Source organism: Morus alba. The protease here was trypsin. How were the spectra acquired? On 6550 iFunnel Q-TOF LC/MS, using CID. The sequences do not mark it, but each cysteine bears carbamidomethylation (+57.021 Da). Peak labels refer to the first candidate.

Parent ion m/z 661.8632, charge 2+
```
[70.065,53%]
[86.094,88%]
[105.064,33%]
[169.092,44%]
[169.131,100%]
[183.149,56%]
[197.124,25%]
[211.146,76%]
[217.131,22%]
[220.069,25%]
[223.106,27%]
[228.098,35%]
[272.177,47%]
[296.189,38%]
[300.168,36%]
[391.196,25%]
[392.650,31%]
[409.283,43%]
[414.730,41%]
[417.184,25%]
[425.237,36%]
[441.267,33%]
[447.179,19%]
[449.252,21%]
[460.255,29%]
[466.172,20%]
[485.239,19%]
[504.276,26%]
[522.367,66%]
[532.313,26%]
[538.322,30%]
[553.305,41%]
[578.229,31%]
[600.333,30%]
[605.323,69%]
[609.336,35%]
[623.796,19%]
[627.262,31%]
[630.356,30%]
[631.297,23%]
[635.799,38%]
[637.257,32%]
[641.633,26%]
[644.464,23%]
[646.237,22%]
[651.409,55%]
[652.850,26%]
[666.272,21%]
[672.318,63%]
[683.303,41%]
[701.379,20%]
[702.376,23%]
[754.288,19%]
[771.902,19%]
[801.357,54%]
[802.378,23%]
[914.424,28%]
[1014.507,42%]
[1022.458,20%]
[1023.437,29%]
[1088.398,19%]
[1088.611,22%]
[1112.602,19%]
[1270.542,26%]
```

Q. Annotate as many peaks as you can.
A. 86.09 -> imm. L/I, 211.15 -> b2, 605.32 -> y11++, 522.37 -> b5, 672.32 -> y6, 183.15 -> a2, 651.41 -> b6, 801.36 -> y7, 70.07 -> imm. P, 409.28 -> b4, 609.34 -> b11++, 600.33 -> b11-H2O++, 538.32 -> int. PVVLE, 652.85 -> prec-H2O++, 1112.60 -> y10, 447.18 -> y4

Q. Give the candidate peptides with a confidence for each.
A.
1) IPVVLEPKPDES - 99%

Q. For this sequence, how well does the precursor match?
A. The error is -0.8 ppm, given a calculated m/z of 661.8637.

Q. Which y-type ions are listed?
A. y4, y6, y7, y10 and y11.